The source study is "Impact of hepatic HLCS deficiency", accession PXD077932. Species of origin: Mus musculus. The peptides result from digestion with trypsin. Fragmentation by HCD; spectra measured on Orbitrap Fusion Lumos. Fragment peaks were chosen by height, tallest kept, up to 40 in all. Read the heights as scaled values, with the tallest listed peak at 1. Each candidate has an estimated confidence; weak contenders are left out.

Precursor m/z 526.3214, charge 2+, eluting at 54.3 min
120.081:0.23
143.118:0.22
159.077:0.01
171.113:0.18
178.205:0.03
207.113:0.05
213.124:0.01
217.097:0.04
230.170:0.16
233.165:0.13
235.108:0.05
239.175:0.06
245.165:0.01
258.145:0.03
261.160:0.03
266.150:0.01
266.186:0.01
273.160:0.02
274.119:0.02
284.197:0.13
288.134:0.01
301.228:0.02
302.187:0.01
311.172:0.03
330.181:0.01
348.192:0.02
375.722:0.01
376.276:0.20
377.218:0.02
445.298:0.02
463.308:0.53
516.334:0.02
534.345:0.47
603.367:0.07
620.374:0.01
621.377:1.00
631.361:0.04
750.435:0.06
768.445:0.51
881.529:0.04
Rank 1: GLLFSASK(+229.16) (very strong, 99%)
Elemental formula: C46[13C]4H83N10[15N]O13; Error: +0.6 ppm; Share of listed intensity explained: 93%; Bond coverage: 6 of 7; Source protein: SEC14-like protein 2 (Sec14l2, Q99J08); Location: 110-117; Precursor neutral mass: 1050.628 Da
Fragment ions: Imm-F (120.081); a2+ (143.118); int. SA (159.077); b2+ (171.113); int. FS-CO (207.113); int. FS-H2O (217.097); intact tag (230.170); int. LF-CO (233.165); int. FS (235.108); int. LF (261.160); b3-H2O+ (266.186); b3+ (284.197); y4-H2O++ (302.187); int. LFS-H2O (330.181); int. LFS (348.192); y5-H2O++ (375.722); y1+ (376.276); y2-H2O+ (445.298); y2+ (463.308); y3-H2O+ (516.334); y3+ (534.345); y4-H2O+ (603.367); y4+ (621.377); y5-H2O+ (750.435); y5+ (768.445); y6+ (881.529)